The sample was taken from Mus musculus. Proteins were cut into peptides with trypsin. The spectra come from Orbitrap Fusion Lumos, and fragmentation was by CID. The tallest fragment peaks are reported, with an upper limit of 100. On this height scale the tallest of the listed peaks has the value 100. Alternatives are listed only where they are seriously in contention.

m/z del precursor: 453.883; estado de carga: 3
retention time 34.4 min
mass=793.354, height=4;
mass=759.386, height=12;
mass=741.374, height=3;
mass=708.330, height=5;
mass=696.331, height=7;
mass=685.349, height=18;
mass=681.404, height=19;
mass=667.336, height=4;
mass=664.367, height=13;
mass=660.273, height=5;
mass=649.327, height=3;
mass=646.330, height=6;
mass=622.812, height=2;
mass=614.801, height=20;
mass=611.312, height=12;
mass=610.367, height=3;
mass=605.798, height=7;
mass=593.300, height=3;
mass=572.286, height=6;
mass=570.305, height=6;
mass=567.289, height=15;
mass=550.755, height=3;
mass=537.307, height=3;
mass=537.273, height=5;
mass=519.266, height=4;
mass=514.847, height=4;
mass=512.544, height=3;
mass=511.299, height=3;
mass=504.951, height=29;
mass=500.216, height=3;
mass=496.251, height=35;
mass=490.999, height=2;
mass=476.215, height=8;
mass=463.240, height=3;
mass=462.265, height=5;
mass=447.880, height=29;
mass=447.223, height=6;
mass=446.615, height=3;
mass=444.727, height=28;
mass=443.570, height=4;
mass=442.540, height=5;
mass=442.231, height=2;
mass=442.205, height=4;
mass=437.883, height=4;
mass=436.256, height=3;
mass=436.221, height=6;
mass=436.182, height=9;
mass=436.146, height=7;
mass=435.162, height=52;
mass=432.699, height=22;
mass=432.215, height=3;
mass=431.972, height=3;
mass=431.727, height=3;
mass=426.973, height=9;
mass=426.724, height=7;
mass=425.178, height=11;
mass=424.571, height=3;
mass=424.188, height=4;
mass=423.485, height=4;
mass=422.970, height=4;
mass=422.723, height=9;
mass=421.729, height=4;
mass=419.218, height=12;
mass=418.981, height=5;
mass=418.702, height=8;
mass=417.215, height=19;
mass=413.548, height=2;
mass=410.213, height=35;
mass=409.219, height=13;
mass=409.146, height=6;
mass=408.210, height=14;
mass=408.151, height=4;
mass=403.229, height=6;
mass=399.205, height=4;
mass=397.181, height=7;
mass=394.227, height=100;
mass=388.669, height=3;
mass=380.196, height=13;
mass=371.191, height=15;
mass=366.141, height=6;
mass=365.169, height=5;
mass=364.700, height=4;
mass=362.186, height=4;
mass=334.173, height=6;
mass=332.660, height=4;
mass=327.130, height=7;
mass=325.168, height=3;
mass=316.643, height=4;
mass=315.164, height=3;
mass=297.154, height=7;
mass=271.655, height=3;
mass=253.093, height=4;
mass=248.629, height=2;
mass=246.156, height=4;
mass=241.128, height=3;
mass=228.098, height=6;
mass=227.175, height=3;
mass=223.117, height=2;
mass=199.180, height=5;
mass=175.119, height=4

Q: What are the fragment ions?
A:
175.12: y1 +R
246.16: y2 +A
409.22: y3 +Y
496.25: y4 +S
248.63: y4++
567.29: y5 +A
696.33: y6 +E
550.76: y9++ +EFQ
614.80: y10++ +K
332.66: b5++
793.35: b6 +E
397.18: b6++
432.70: b7++ +A
476.22: b8++ +S
605.80: y10-H2O++
388.67: b6-NH3++
424.19: b7-NH3++
447.88: prec-H2O+++

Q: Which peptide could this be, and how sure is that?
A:
  MKEFQEASYAR - 99%

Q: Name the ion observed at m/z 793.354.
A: m/z 793.354 corresponds to b6, i.e. the first 6 residues (MKEFQE), charge 1+.

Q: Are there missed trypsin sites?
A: 1, on the C-terminal side of K2.